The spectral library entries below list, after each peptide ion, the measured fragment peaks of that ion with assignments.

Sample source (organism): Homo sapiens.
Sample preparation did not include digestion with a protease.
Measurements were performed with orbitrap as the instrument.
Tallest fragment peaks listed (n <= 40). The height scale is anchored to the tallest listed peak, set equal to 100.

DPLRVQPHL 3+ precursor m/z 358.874
[86.097, 100%] = imm L/I, [87.056, 4%], [88.040, 4%] = a(1)+, [110.072, 15%] = imm H, [112.087, 5%] = imm R-NH3, [129.103, 2%],
[132.102, 2%] = y(1)+, [140.071, 5%], [166.062, 12%], [185.090, 2%] = a(2)+, [185.103, 3%], [207.124, 6%] = int. PH-CO,
[209.104, 2%], [213.087, 3%] = b(2)+, [226.131, 2%], [235.119, 38%] = int. PH, [251.151, 3%] = y(2)-H2O+, [253.128, 3%],
[255.053, 2%], [269.161, 27%] = y(2)+, [271.152, 4%], [279.146, 4%], [280.167, 2%], [298.176, 3%] = a(3)+,
[308.161, 4%] = b(3)-H2O+, [339.214, 10%], [348.203, 5%] = y(3)-H2O+, [356.241, 4%], [365.218, 2%], [366.214, 37%] = y(3)+,
[384.235, 8%] = int. RVQ, [452.297, 3%], [481.282, 2%], [482.272, 24%] = b(4)+, [489.282, 2%], [525.307, 2%],
[568.321, 10%], [596.315, 56%], [749.446, 4%] = y(6)+, [1074.589, 7%]
Est. probability: 99%

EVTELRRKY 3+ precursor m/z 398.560
[84.043, 7%], [84.082, 3%] = imm K-NH3, [86.097, 3%] = imm L/I, [102.056, 6%] = a(1)+, [110.071, 2%], [120.082, 2%],
[129.103, 4%], [136.076, 9%] = imm Y, [138.092, 4%], [155.118, 3%], [182.081, 2%] = y(1)+, [183.113, 71%],
[201.124, 9%] = a(2)+, [203.103, 3%] = int. TE-CO, [211.108, 5%] = b(2)-H2O+, [213.087, 1%] = int. TE-H2O, [231.098, 2%] = int. TE, [286.703, 2%],
[310.177, 1%] = y(2)+, [312.157, 2%] = b(3)-H2O+, [359.724, 1%] = y(5)-NH3++, [415.238, 1%], [466.274, 1%] = y(3)+, [474.279, 2%] = y(7)-H2O++,
[506.800, 2%] = b(8)++, [537.364, 1%], [554.389, 2%] = int. LRRK, [674.396, 3%], [683.428, 3%], [718.433, 2%] = y(5)-NH3+,
[735.463, 22%] = y(5)+, [784.481, 16%], [802.491, 15%], [846.481, 4%], [864.505, 22%] = y(6)+, [921.529, 7%],
[948.531, 11%] = y(7)-NH3+, [965.554, 100%] = y(7)+, [1064.619, 6%] = y(8)+, [1193.665, 13%] = precursor+
Est. probability: 99%

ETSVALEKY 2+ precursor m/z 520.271
[72.080, 73%] = imm V, [84.045, 11%] = imm E-H2O, [84.081, 15%] = imm K-NH3, [86.097, 37%] = imm L/I, [102.056, 16%] = a(1)+, [120.081, 11%],
[129.102, 77%], [136.062, 49%], [136.076, 39%] = imm Y, [140.071, 22%], [141.103, 12%], [159.113, 30%],
[165.055, 12%], [167.056, 32%], [182.081, 26%] = y(1)+, [185.093, 26%], [187.108, 28%], [201.124, 11%],
[203.103, 19%] = a(2)+, [213.088, 17%] = b(2)-H2O+, [240.135, 52%] = int. SVA-H2O, [258.145, 22%] = int. SVA, [299.062, 67%], [300.118, 12%] = b(3)-H2O+,
[310.177, 49%] = y(2)+, [344.976, 12%], [353.182, 16%], [371.189, 17%], [381.178, 13%], [399.188, 23%] = b(4)-H2O+,
[416.038, 21%], [421.209, 12%] = y(3)-H2O+, [439.219, 18%] = y(3)+, [470.225, 12%] = b(5)-H2O+, [552.303, 20%] = y(4)+, [599.117, 100%],
[623.340, 54%] = y(5)+, [690.947, 22%], [719.051, 15%], [809.443, 20%] = y(7)+
Est. probability: 99%

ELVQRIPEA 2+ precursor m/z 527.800
[84.045, 11%] = imm E-H2O, [86.097, 93%] = imm L/I, [90.056, 16%] = y(1)+, [101.071, 8%] = imm Q, [102.055, 15%] = a(1)+, [110.072, 13%],
[120.081, 21%], [129.102, 13%], [136.076, 26%], [169.098, 9%], [182.081, 12%], [183.114, 8%],
[185.092, 8%], [197.129, 31%], [199.108, 22%] = int. PE-CO, [201.087, 11%] = y(2)-H2O+, [201.124, 12%], [215.139, 100%] = a(2)+,
[225.123, 11%] = b(2)-H2O+, [227.103, 48%] = int. PE, [243.134, 39%] = b(2)+, [276.051, 7%], [279.134, 7%], [298.140, 12%] = y(3)-H2O+,
[316.152, 66%] = y(3)+, [324.193, 9%] = b(3)-H2O+, [497.320, 10%] = int. LVQR, [585.339, 32%] = y(5)+, [608.352, 56%] = b(5)-H2O+, [624.345, 12%],
[626.364, 39%] = b(5)+, [693.443, 15%], [695.388, 9%] = y(6)-H2O+, [696.373, 8%] = y(6)-NH3+, [711.449, 14%] = a(6)+, [713.394, 79%] = y(6)+,
[721.437, 36%] = b(6)-H2O+, [723.412, 8%], [739.444, 17%] = b(6)+, [812.462, 87%] = y(7)+
Est. probability: 99%